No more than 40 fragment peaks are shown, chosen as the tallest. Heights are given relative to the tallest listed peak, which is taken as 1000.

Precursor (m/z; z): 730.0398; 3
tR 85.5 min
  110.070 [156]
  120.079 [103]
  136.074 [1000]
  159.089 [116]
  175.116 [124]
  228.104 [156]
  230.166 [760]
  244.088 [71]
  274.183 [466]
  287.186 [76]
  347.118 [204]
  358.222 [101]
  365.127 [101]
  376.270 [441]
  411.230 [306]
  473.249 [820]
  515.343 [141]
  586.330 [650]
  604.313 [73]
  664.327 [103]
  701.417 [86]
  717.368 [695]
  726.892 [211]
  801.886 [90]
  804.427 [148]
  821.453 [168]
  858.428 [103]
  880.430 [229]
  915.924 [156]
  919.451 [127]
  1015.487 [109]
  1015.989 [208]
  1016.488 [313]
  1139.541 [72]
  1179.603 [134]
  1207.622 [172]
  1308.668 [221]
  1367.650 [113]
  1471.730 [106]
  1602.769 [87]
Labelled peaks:
mz,ion
376.270,y1
821.453,y4
411.230,y4^2+
1207.622,y8
604.313,y8^2+
1308.668,y9
1471.730,y10
1602.769,y11
801.886,y11^2+
858.428,y12^2+
287.186,b1
358.222,b2
473.249,b3
586.330,b4
717.368,b5
880.430,b6
1139.541,b9
1367.650,b11
515.343,y2-NH3
701.417,y3-NH3
804.427,y4-NH3
919.451,y5-NH3
136.074,Y immonium
159.089,W immonium
230.166,cleaved tag
Peptide matches:
- (tmt)-GADIMYTGTLDCWRK(tmt) (prob. 0.99)
Modifications: a TMT 6/10/11-plex tag on the N-terminus and a TMT 6/10/11-plex tag on K15
Elemental formula: C91[13C]8H156N22[15N]2O27S2
Bonds covered: 10 of 14
From protein: ADP/ATP translocase 1 (Slc25a4, P48962)
Neutral mass: 2187.098 Da
Residues whose order the peaks leave open: G8-T9, L10-D11, C12-R14

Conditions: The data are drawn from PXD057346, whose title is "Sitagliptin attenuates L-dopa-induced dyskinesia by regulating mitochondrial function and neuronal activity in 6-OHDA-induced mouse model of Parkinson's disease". The biological material was derived from Mus musculus. Recorded for this sample: run type: fraction series; material: striatum; mixed conditions: vehicle + L-dopa and sitagliptin + L-dopa; fraction: fraction 05. Digested with trypsin. Measured on Orbitrap Exploris 240 (HCD).